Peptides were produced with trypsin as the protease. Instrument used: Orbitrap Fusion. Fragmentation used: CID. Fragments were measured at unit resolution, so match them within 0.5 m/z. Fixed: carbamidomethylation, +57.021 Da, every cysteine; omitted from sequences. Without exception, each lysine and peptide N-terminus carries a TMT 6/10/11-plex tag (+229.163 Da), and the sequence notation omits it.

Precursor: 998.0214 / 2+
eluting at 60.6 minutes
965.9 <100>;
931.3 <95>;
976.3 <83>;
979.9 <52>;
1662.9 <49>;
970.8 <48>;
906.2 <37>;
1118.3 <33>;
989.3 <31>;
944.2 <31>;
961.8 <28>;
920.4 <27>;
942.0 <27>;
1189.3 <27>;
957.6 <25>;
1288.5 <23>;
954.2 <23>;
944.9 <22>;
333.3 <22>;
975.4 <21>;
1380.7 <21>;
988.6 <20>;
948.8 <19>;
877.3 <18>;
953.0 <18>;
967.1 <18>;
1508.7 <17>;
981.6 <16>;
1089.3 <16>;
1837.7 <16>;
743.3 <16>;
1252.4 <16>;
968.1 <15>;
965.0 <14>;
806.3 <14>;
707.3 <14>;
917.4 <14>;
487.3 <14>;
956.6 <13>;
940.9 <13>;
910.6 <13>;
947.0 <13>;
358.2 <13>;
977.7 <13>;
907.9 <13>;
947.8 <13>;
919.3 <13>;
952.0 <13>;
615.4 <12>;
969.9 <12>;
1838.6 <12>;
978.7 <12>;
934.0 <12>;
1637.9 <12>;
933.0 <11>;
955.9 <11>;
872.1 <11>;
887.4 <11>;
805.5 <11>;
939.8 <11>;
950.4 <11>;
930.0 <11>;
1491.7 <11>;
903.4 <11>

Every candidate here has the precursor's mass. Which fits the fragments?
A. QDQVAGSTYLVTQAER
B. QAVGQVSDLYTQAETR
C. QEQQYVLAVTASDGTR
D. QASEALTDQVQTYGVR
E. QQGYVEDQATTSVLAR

The answer is C. Matches among the b and y ions: 3 for A, 3 for B, 18 for C, 3 for D and 5 for E.

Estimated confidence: very high
Peak identities:
333.3  y3
707.3  y7
806.3  y8
877.3  y9
1089.3  y11
1252.4  y12
1380.7  y13
1508.7  y14
1637.9  y15
358.2  b1
487.3  b2
615.4  b3
743.3  b4
906.2  b5
1118.3  b7
1288.5  b9
1662.9  b13
989.3  precursor-H2O(2+)